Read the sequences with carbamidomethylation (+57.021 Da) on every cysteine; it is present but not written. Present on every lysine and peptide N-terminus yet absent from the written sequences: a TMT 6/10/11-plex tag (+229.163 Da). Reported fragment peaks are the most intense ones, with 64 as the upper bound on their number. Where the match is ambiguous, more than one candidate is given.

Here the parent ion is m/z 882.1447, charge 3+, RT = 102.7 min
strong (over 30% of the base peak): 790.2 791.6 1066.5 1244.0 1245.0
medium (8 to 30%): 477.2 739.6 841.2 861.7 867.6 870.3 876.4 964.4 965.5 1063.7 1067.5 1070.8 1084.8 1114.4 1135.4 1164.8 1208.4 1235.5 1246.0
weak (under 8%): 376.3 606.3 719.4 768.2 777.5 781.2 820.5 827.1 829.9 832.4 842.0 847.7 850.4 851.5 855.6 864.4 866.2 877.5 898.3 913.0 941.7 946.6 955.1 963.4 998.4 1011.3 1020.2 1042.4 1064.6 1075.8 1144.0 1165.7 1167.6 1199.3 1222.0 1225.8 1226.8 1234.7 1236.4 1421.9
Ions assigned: y(1) 376.3 | y(3) 606.3 | y(4) 719.4 | y(5) 820.5 | y(7) 964.4 | y(8) 1063.7 | y(10)²⁺ 739.6 | y(11)²⁺ 790.2 | y(12)²⁺ 847.7 | y(13)²⁺ 898.3 | y(17)²⁺ 1070.8 | y(18)²⁺ 1114.4 | y(19)²⁺ 1164.8 | b(7) 850.4 | b(9) 1066.5 | b(10) 1167.6 | b(12)²⁺ 791.6 | b(13)²⁺ 841.2 | b(15)²⁺ 913.0 | b(16)²⁺ 963.4 | b(17)²⁺ 1020.2 | b(18)²⁺ 1084.8 | b(19)²⁺ 1135.4 | y(2) or a(3) 477.2 | precursor-H2O³⁺ 876.4 | y(7) M+1 965.5 | y(8) M+1 1064.6 | b(9) M+1 1067.5
ID: STSGSSNTDTGKVSGTLETK (confidence 99%)
Theoretical neutral mass: 2643.4172 Da
Matched intensity: 55%
Backbone bonds with an ion: 14 of 19
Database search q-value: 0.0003
Protein match: Non-selective voltage-gated ion channel VDAC2 (Vdac2, P81155)
Position in protein: 54-73
Protein's organism: Rattus norvegicus
Neutral mass: 2643.412 Da
Cleavage: one end was not made by the enzyme

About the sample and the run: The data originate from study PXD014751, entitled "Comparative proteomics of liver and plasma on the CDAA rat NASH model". Sample species: Rattus norvegicus. Sample conditions: strain: Han Wistar (RjHan:WI); time: 12 weeks on diet; diet: CDAA and CSAA animals mixed in one TMT plex. Digestion: trypsin. Fragmentation by CID; spectra measured on Orbitrap Fusion Lumos. Expect fragment mass errors of up to 0.5 m/z.